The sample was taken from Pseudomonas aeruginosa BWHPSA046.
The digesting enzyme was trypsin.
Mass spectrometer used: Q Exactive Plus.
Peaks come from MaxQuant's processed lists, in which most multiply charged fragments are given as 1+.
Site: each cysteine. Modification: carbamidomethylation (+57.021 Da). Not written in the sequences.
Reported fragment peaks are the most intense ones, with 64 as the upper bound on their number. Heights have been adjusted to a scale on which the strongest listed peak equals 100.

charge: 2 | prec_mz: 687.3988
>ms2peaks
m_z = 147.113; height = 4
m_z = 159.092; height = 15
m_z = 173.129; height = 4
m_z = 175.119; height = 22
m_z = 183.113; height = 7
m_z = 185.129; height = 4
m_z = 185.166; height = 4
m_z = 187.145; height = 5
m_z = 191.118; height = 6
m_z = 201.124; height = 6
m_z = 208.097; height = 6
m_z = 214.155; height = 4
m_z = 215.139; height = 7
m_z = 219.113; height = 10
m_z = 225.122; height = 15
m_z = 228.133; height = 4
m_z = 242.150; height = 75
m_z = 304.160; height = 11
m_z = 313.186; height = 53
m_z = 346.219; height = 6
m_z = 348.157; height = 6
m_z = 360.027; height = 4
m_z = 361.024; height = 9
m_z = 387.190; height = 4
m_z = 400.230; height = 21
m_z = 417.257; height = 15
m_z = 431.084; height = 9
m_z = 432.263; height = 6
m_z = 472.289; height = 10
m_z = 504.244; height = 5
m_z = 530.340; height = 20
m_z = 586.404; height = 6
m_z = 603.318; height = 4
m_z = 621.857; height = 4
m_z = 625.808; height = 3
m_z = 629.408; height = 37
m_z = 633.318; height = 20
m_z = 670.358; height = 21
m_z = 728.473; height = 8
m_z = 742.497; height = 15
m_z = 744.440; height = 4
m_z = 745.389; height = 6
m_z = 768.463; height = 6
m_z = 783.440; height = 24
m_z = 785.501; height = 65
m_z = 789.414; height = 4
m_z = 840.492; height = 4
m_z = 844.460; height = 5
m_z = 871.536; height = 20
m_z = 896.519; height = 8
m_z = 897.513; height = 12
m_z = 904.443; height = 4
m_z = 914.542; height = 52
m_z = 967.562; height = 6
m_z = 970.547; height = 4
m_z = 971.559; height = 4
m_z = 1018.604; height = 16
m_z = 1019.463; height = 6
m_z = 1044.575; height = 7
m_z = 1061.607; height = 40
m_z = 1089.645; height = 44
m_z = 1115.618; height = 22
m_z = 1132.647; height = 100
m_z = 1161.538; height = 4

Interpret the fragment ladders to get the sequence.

Converting the precursor at m/z 687.3988 (2+) to neutral mass gives 1372.783 Da.

y ladder, starting at 19.018 for water plus a proton, read from the C-terminus:
y1 175.119: +156.101 = R
y2 346.219: +171.100 = K(+43.01)
y3 417.257: +71.038 = A
y4 530.340: +113.083 = L/I
y5 629.408: +99.068 = V
y6 728.473: +99.065 = V
y7 785.501: +57.028 = G
y8 914.542: +129.041 = E
y9 1061.607: +147.065 = F
y10 1132.647: +71.040 = A
Going from the last y ion to the whole peptide (MH+): 241.14 = a gap that fits L/I + Q (order open)

b-ion series, N-terminus onward, starting at 1.007 (a proton):
b2 242.150: +241.143 = a gap that fits L/I + Q (order open)
b3 313.186: +71.036 = A
b? 745.389: +432.203 = a gap (residues unknown)
b? 844.460: +99.071 = V

The steps fix [gap 241.143]AFEGVVLAK[Carbamyl]R, where a mass stands for residues that they leave open. L = Leu or Ile.

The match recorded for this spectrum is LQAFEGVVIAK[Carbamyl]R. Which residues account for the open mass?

Gap 241.143 -> LQ (241.143)
The whole peptide comes to 1372.783 Da, against 1372.783 measured.

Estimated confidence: fairly confident
Fragment assignments: 175.119 y1; 185.129 internal IA; 191.118 internal AF-CO; 214.155 a2; 219.113 internal AF; 225.122 b2-NH3; 242.150 b2; 313.186 b3; 346.219 y2; 348.157 internal AFE; 400.230 y3-NH3; 417.257 y3; 530.340 y4; 621.857 y11-H2O++; 629.408 y5; 728.473 y6; 745.389 b7; 785.501 y7; 844.460 b8; 897.513 y8-NH3; 914.542 y8; 1044.575 y9-NH3; 1061.607 y9; 1115.618 y10-NH3; 1132.647 y10